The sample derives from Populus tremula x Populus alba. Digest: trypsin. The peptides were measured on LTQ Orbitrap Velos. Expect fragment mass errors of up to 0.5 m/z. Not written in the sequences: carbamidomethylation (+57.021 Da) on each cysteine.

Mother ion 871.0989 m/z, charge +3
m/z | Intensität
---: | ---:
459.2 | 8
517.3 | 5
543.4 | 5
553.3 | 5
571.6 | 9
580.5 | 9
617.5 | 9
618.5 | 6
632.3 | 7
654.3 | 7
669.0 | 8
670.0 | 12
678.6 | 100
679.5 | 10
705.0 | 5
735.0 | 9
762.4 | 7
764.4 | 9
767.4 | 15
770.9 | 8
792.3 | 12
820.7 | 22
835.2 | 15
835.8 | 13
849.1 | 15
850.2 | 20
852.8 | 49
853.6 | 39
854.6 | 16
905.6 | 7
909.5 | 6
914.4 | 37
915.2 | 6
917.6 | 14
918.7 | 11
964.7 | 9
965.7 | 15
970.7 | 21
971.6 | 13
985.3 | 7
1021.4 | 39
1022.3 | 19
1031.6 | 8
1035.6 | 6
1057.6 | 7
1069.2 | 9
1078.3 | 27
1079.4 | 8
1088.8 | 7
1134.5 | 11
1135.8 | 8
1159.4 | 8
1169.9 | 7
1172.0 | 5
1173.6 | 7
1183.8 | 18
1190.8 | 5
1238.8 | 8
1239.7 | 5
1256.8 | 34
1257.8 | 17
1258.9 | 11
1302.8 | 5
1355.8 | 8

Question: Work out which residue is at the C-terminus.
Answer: Arginine, symbol R.

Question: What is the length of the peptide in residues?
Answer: 26 residues.

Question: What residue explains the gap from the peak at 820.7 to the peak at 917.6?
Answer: Measured gap 96.9 versus residue mass 97.1: a match to proline (P).

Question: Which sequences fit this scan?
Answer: SDAALLTLEDGGLPVQNPSTAAEDAR [0.99]

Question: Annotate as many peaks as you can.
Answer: 571.6 [b6+]; 580.5 [y11++]; 632.3 [y6+]; 678.6 [y13++]; 735.0 [y14++]; 792.3 [y16++]; 820.7 [y8+]; 914.4 [y18++]; 917.6 [y9+]; 970.7 [y19++]; 1021.4 [y20++]; 1031.6 [y10+]; 1134.5 [y22++]; 1169.9 [y23++]; 1183.8 [b24++]; 1238.8 [b13-H2O+]; 1239.7 [b13-H2O+ 13C]; 1256.8 [b13+]; 1257.8 [b13+ 13C]; 1355.8 [y13+]

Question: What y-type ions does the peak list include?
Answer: y6, y8, y9, y10, y11, y13, y14, y16, y18, y19, y20, y22 and y23.

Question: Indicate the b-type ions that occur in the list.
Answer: b6, b13 and b24.